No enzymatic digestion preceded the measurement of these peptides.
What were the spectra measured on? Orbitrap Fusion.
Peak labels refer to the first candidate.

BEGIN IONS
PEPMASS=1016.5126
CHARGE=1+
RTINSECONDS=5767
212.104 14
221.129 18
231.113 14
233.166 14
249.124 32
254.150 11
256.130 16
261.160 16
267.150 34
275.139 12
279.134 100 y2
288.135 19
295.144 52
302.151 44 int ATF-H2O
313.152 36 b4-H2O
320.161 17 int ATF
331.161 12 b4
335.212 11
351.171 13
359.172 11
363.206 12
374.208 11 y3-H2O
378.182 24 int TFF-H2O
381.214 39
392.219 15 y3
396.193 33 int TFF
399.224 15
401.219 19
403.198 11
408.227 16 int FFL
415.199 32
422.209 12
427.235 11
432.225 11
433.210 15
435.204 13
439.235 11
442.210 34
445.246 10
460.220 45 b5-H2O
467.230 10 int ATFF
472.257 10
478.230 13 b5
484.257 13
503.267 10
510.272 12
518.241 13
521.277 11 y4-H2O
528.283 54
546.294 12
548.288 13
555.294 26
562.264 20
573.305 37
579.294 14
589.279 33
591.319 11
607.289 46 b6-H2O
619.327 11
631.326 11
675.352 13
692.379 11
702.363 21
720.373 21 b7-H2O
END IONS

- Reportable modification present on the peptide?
  Nope.

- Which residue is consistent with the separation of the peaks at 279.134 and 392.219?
  gap=113.085; residue=leucine or isoleucine (L/I); residue mass=113.084

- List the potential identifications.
  GTATFFLPY
Confidence: 99%

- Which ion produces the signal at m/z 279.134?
  The ion at m/z 279.134 is y2, corresponding to the last 2 residues (PY), charge 1+.